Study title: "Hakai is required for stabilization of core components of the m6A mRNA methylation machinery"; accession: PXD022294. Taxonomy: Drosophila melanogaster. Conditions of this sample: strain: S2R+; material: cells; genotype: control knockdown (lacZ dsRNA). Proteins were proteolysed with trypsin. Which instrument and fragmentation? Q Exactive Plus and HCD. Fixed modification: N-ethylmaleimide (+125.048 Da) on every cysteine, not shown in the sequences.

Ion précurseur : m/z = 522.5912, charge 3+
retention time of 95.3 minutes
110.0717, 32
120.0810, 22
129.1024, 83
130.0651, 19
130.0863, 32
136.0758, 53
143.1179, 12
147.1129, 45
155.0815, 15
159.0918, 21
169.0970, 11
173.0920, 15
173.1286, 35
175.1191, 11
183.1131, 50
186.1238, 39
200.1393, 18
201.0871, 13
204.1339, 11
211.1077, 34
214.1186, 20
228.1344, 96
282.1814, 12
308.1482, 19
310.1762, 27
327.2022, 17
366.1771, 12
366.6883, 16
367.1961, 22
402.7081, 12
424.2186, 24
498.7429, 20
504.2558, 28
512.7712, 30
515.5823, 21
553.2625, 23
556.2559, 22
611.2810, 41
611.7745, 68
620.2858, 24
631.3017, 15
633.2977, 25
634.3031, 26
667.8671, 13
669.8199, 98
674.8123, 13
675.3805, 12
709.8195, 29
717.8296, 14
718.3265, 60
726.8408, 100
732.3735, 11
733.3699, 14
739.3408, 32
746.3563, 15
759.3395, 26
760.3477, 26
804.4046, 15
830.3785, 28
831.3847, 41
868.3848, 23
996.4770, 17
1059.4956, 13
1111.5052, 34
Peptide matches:
* LNVQDKEWENYK	0.99
Modified residues: none
Chemical formula: C70H104N18O23
Calculated mass: 1564.7522 Da
Bonds covered: 11 of 11
Organism: Drosophila melanogaster
Measured neutral mass: 1564.752 Da
Peak identities:
129.10  y1-H2O+
130.09  y1-NH3+
136.08  Imm-Y
147.11  y1+
159.09  Imm-W
186.12  int NV-CO
200.14  a2+
211.11  b2-NH3+
214.12  int NV
228.13  b2+
310.18  y2+
327.20  b3+
424.22  y3+
498.74  y7++
553.26  y4+
556.26  y8++
611.28  y9-H2O++
611.77  y9-NH3++
620.29  y9++
669.82  y10++
717.83  y11-H2O++
718.33  y11-NH3++
726.84  y11++
739.34  y5+
868.38  y6+
996.48  y7+
1111.51  y8+
Another precursor seems to contribute: ASRWEEAVEHYGK/3 at m/z 521.25, with y2+ 204.13, y3+ 367.20, y4+ 504.26, y5+ 633.30, b6+ 759.34, b7+ 830.38